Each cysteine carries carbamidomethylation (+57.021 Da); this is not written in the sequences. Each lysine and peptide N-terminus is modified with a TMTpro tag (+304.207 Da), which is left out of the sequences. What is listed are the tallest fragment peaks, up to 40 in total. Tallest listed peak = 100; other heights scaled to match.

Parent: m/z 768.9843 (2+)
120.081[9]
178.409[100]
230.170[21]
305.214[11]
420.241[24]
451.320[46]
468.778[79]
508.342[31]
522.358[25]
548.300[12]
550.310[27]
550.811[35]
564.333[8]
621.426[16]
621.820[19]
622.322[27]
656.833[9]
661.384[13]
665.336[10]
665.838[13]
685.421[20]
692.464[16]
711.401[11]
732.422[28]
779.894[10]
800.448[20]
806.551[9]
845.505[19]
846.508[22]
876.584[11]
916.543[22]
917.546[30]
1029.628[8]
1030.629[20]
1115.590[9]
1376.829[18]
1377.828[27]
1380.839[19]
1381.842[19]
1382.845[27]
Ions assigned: 305.214 = tag ion; 420.241 = b1; 451.320 = y1; 508.342 = y2; 548.300 = b2; 621.426 = y3; 661.384 = b3; 692.464 = y4; 732.422 = b4; 845.505 = b5; 876.584 = y6; 916.543 = b6; 1029.628 = b7
Candidate: DQLALAIGK, probability 0.99
Modified residues: only the fixed ones
Formula: C57[13C]14H123N13[15N]4O19
Bond coverage: 8 of 8
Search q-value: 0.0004
Protein match: Elongation factor Ts, mitochondrial (TSFM, P43897)
Protein positions: 184-192
Protein's organism: Homo sapiens
Observed mass: 1535.954 Da
Order not shown by the fragments: none

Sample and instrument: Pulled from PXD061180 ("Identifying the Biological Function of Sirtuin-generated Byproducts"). Sample origin: Homo sapiens. Proteolytic enzyme: trypsin. Instrument and fragmentation method: Orbitrap Fusion Lumos, HCD.